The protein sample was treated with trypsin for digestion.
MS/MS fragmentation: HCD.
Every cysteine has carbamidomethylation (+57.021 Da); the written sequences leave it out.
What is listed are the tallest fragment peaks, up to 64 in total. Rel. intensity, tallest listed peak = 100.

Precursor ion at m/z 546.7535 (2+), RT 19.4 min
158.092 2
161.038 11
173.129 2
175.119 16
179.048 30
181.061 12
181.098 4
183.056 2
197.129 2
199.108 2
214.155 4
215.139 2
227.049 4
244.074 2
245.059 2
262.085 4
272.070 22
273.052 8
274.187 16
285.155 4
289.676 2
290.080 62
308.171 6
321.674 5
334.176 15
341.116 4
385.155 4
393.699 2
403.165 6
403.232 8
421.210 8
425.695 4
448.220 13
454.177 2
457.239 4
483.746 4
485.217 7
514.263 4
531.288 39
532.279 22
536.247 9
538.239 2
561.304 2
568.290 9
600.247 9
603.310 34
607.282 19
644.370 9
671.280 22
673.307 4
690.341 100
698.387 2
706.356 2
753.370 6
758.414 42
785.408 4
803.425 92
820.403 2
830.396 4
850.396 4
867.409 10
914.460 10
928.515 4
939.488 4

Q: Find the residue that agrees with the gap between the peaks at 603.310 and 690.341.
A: The match is serine (S): gap 87.031, residue mass 87.032.

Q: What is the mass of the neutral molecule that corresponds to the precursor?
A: Applying (m/z − 1.00728) × 2 yields 1091.492 Da.

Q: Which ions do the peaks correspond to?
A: y1 +R at 175.12; y2 +V at 274.19; y3 +E at 403.23; y5 +AE at 603.31; y6 +S at 690.34; y7 +L at 803.43; b2 +CQ[Deamidated] at 290.08; b3 +L at 403.17; y1-NH3 at 158.09; y4-H2O at 514.26; y7-H2O at 785.41; y7-NH3^2 at 393.70; y8-H2O at 914.46; b2-H2O at 272.07; b2-NH3 at 273.05; b3-H2O at 385.16; a2 at 262.09; precursor-NH3^2 at 538.24

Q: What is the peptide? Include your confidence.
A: CQ[Deamidated]LSAEEVR (prob. 0.99)

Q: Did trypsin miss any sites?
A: No, none.

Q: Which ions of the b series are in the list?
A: b2 and b3.

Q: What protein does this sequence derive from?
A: Phospholipid transfer protein C2CD2L (C2CD2L, O14523), residues 154 to 162.

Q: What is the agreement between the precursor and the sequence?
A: With a calculated m/z of 546.7531, the error comes to +0.7 ppm.